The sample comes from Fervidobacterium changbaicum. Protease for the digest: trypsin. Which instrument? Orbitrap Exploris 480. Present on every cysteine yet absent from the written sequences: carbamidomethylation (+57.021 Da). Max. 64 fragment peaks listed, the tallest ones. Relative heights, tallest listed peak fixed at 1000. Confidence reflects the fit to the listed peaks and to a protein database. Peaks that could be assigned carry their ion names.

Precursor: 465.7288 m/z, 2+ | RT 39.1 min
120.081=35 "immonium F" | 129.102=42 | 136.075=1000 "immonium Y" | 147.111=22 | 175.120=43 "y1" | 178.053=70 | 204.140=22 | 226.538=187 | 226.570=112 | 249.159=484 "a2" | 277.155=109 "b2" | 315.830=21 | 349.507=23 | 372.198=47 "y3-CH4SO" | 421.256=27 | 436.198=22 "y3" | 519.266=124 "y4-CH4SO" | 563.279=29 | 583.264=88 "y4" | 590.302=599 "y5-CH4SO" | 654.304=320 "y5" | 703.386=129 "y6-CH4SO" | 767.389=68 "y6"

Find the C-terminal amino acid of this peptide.
Arginine [R].

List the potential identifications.
YLAFNM(+15.99)R (near certain, 99%)

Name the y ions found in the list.
y1, y3, y4, y5 and y6.

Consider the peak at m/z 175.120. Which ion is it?
m/z 175.120 is assigned as y1, that is, the last residue (R), charge 1+.

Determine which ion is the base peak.
m/z 136.075 is labelled immonium Y, which refers to the immonium ion of tyrosine.